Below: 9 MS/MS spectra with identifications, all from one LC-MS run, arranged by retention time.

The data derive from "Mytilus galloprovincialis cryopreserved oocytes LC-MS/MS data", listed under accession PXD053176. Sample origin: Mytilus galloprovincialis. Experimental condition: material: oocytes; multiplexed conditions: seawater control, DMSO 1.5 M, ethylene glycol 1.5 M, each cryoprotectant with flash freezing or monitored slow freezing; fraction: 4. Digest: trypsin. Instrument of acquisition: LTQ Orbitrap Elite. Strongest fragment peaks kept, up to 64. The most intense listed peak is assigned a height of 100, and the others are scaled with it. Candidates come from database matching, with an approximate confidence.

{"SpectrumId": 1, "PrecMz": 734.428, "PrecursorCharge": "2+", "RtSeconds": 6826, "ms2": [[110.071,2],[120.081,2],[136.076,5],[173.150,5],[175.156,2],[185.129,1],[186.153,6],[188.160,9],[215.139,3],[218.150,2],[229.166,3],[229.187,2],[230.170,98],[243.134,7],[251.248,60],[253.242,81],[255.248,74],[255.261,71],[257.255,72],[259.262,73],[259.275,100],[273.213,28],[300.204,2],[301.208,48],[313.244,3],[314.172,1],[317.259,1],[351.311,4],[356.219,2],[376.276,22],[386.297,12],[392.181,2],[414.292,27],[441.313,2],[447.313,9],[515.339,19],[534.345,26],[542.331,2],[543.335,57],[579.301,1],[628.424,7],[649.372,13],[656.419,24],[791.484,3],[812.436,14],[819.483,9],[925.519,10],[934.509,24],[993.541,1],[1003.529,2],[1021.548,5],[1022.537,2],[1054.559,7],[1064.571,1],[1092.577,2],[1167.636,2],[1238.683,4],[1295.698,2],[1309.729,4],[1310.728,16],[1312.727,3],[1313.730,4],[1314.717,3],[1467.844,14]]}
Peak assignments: 136.076 imm. Y; 230.170 tag ion; 273.213 a1; 301.208 b1; 356.219 int(LEL); 376.276 y1; 386.297 a2; 392.181 int(LYD); 414.292 b2; 447.313 y2; 515.339 a3; 534.345 y3; 543.335 b3; 628.424 a4; 649.372 y4; 656.419 b4; 791.484 a5; 812.436 y5; 819.483 b5; 925.519 y6; 934.509 b6; 993.541 a7; 1003.529 b7-18; 1021.548 b7; 1054.559 y7; 1092.577 b8; 1167.636 y8; 1467.844 precursor
Interpretation: (+229.16)-ALELYDSAK(+229.16), high

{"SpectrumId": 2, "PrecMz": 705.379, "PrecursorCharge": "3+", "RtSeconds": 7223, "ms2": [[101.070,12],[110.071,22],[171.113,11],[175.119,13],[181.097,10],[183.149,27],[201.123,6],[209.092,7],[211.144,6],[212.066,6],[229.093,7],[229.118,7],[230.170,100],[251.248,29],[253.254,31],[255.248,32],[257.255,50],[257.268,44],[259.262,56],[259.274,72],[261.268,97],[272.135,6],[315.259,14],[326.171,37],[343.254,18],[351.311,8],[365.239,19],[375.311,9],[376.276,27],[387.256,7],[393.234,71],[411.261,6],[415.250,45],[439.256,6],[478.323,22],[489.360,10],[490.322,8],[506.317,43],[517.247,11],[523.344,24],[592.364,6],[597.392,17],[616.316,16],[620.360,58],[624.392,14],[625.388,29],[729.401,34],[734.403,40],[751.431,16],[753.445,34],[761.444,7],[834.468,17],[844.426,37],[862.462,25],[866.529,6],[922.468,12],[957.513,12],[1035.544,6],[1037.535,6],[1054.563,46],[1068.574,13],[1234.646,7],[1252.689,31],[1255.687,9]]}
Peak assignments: 101.070 imm. Q; 175.119 y1; 230.170 tag ion; 272.135 y2-17; 326.171 int(PID); 365.239 a1; 393.234 b1; 439.256 int(PIDI); 478.323 a2; 506.317 b2; 517.247 y4; 592.364 a3; 616.316 y5; 620.360 b3; 729.401 y6; 734.403 b4; 834.468 a5; 844.426 y7; 862.462 b5; 957.513 y8; 1037.535 y9-17; 1054.563 y9; 1234.646 y11-18
Interpretation: (+229.16)-YINNQPTPIDIVNNNR, high
Likely co-fragmented peptide: (+229.16)-GQPIQIVEAGEHTFK(+229.16), 3+, precursor 704.73. Ions: 376.276 y1; 415.250 b2; 523.344 y2; 624.392 y3; 625.388 b4; 753.445 b5; 866.529 b6

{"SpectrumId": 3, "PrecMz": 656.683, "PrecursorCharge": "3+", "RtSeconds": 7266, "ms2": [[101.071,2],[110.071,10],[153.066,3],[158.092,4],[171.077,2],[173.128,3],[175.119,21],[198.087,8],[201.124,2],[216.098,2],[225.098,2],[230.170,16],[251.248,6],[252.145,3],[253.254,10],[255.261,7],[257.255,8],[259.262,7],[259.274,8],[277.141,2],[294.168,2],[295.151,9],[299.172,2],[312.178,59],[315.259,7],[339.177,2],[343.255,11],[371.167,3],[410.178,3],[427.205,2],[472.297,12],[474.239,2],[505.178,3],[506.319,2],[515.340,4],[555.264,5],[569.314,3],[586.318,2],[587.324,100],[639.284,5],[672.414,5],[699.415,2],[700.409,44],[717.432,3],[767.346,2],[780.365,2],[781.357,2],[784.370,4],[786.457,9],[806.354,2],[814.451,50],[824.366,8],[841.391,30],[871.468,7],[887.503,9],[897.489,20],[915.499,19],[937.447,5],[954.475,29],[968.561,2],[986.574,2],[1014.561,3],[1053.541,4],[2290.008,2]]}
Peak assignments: 101.071 imm. Q; 110.071 imm. H; 158.092 y1-17; 173.128 int(TV-28); 175.119 y1; 198.087 int(NT-18); 201.124 int(TV); 216.098 int(NT); 230.170 tag ion; 294.168 y2-18; 295.151 y2-17; 299.172 int(LGQ); 312.178 y2; 315.259 a1; 343.255 b1; 410.178 y3-17; 427.205 y3; 472.297 b2; 555.264 y4; 569.314 b3-18; 587.324 b3; 639.284 y5-17; 672.414 a4; 700.409 b4; 767.346 y6-17; 784.370 y6; 786.457 a5; 814.451 b5; 824.366 y7-17; 841.391 y7; 887.503 a6; 897.489 b6-18; 915.499 b6; 937.447 y8-17; 954.475 y8; 986.574 a7; 1014.561 b7; 1053.541 y9
Interpretation: (+229.16)-IEDLNTVLGQTQDHR, high

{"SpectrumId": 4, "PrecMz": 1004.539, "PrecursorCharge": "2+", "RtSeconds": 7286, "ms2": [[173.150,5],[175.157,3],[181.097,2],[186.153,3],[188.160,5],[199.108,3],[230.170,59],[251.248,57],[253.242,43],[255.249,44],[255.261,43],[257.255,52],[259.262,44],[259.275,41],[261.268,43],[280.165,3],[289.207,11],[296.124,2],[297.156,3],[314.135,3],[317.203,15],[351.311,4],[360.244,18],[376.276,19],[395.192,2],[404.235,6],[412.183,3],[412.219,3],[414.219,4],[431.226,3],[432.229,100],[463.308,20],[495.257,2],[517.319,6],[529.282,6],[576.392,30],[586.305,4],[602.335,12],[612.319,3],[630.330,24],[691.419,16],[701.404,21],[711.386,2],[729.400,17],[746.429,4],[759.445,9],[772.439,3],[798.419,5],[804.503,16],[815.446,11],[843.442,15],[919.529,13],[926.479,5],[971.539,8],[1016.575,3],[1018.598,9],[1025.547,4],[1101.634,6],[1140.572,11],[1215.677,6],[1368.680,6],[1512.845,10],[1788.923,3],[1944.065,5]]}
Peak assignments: 230.170 tag ion; 289.207 a1; 296.124 int(DPT-18); 314.135 int(DPT); 317.203 b1; 376.276 y1; 404.235 a2; 412.219 int(PTVN); 414.219 b2-18; 432.229 b2; 463.308 y2; 529.282 b3; 576.392 y3; 602.335 a4; 612.319 b4-18; 630.330 b4; 691.419 y4; 701.404 a5; 711.386 b5-18; 729.400 b5; 804.503 y5; 815.446 a6; 843.442 b6; 919.529 y6; 926.479 b7-64; 1018.598 y7; 1025.547 b8-64; 1101.634 y8-64; 1140.572 b9-64; 1215.677 y9-64; 1368.680 b11-64; 1512.845 y12-64
Interpretation: (+229.16)-SDPTVNM(+15.99)VDIDLSK(+229.16), high

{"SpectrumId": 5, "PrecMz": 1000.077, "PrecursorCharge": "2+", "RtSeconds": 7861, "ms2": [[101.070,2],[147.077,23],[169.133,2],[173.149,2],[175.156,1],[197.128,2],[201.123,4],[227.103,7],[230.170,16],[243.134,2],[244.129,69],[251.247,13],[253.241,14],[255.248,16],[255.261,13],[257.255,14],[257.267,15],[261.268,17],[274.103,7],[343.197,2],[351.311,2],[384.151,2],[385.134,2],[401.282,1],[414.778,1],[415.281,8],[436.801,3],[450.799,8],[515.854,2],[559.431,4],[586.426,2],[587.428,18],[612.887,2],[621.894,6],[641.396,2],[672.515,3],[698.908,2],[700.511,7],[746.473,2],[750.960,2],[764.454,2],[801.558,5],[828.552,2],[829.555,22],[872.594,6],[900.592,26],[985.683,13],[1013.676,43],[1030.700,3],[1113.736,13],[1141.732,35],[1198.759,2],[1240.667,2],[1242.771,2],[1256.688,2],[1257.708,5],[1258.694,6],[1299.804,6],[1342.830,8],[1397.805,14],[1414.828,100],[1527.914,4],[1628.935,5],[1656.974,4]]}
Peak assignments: 101.070 imm. Q; 147.077 y1; 169.133 int(VP-28); 197.128 int(VP); 227.103 y2-17; 230.170 tag ion; 243.134 int(LE); 244.129 y2; 274.103 int(TGD); 343.197 y3; 559.431 a1; 587.428 b1; 612.887 b7-18^2; 621.894 b7^2; 641.396 b8-18^2; 672.515 a2; 698.908 b9-18^2; 700.511 b2; 764.454 b10^2; 801.558 a3; 829.555 b3; 872.594 a4; 900.592 b4; 985.683 a5; 1013.676 b5; 1113.736 a6; 1141.732 b6; 1242.771 b7; 1299.804 b8; 1397.805 b9-17; 1414.828 b9; 1527.914 b10
Interpretation: (+229.16)-K(+229.16)LEALQTGDLEVPQ, high

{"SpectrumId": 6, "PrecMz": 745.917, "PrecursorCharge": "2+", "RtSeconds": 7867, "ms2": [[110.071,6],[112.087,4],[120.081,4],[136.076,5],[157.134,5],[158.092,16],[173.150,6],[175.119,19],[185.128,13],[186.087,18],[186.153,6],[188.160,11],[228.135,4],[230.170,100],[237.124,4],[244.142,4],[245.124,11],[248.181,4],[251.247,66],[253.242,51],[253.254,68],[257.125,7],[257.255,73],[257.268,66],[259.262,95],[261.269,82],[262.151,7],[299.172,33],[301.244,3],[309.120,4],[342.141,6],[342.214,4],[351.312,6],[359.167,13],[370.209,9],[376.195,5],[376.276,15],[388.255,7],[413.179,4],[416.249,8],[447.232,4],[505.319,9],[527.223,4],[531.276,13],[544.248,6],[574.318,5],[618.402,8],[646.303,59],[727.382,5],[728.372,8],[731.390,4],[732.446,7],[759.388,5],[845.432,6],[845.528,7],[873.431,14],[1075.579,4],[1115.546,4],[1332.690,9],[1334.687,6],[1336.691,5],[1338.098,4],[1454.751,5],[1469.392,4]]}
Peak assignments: 230.170 tag ion; 376.276 y1; 388.255 a1; 416.249 b1; 505.319 y2; 531.276 b2; 618.402 y3; 646.303 b3; 731.390 a4; 732.446 y4; 759.388 b4; 845.432 a5; 845.528 y5; 873.431 b5; 1075.579 y7
Interpretation: (+229.16)-WDDINLEK(+229.16), fairly high

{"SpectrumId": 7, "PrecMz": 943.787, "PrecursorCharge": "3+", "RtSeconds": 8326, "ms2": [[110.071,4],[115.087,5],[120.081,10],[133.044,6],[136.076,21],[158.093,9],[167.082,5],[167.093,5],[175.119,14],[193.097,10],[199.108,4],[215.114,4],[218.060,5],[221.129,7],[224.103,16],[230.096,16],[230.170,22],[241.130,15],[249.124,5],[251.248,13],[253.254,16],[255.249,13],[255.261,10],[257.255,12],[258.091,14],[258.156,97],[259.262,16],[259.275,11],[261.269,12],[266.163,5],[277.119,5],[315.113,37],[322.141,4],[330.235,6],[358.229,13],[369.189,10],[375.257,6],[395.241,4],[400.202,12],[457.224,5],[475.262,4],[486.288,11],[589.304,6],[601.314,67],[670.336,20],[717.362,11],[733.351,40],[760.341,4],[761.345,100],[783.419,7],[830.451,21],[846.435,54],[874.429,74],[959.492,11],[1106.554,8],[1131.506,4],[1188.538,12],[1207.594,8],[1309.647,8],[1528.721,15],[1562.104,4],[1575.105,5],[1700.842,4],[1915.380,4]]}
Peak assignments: 120.081 imm. F; 133.044 imm. C(cam); 136.076 imm. Y; 158.093 y1-17; 175.119 y1; 218.060 int(C(+57.02)G); 221.129 int(TF-28); 230.096 int(PC(+57.02)-28); 230.170 tag ion; 249.124 int(TF); 258.091 int(PC(+57.02)); 258.156 y2-18; 277.119 int(FE); 315.113 int(PC(+57.02)G); 322.141 int(GYT); 330.235 a1; 358.229 b1; 475.262 y4; 486.288 b2; 589.304 y5; 601.314 b3; 717.362 y6; 733.351 a4; 761.345 b4; 830.451 y7; 846.435 a5; 874.429 b5; 959.492 y8; 1106.554 y9; 1131.506 b7; 1188.538 b8; 1207.594 y10; 1528.721 y13
Interpretation: (+229.16)-QQDC(+57.02)IPC(+57.02)GIGYTTFELQNAQTR, high

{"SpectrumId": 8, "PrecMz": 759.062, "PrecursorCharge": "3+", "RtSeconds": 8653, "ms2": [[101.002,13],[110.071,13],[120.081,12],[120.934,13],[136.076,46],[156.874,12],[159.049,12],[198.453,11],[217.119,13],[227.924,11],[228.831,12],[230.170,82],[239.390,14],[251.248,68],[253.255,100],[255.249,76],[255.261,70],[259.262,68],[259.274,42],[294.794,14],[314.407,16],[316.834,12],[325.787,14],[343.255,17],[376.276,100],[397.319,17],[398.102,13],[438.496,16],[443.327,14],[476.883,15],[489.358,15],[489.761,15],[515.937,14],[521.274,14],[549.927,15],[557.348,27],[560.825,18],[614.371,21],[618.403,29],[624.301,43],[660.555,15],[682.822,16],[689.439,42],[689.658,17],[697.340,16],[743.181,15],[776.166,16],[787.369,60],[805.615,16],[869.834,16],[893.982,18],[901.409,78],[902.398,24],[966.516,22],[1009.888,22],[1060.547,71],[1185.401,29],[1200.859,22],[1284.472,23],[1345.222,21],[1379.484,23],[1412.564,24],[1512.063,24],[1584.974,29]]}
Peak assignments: 136.076 imm. Y; 230.170 tag ion; 376.276 y1; 489.358 y2; 618.403 y3; 624.301 b3; 689.439 y4; 787.369 b4; 901.409 b5
Interpretation: (+229.16)-YC(+57.02)AYNIGDESAIAELK(+229.16), fairly high

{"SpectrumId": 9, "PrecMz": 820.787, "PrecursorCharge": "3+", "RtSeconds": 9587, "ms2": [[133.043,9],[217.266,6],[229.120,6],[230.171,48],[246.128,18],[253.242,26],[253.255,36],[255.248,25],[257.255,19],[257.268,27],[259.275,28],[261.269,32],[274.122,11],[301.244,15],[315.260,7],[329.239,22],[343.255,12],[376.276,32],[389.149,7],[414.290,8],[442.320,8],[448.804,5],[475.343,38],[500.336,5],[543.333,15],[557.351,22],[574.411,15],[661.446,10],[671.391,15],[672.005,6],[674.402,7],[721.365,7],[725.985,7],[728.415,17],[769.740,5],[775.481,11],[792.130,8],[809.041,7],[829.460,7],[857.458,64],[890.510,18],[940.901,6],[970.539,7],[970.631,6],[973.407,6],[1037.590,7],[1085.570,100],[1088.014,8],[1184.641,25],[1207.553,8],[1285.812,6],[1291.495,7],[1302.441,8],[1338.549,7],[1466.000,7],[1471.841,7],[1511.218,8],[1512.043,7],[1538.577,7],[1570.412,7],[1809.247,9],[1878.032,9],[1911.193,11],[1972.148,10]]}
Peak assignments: 133.043 imm. C(cam); 229.120 int(ID); 230.171 tag ion; 246.128 int(LC(+57.02)-28); 274.122 int(LC(+57.02)); 315.260 a1; 343.255 b1; 376.276 y1; 389.149 int(C(+57.02)ID); 414.290 b2; 475.343 y2; 543.333 b3; 574.411 y3; 661.446 y4; 671.391 b4; 728.415 b5; 775.481 y5; 829.460 a6; 857.458 b6; 890.510 y6; 970.539 b7; 1085.570 b8; 1184.641 b9
Interpretation: (+229.16)-LAEQGEIDVLC(+57.02)IDNSVVK(+229.16), high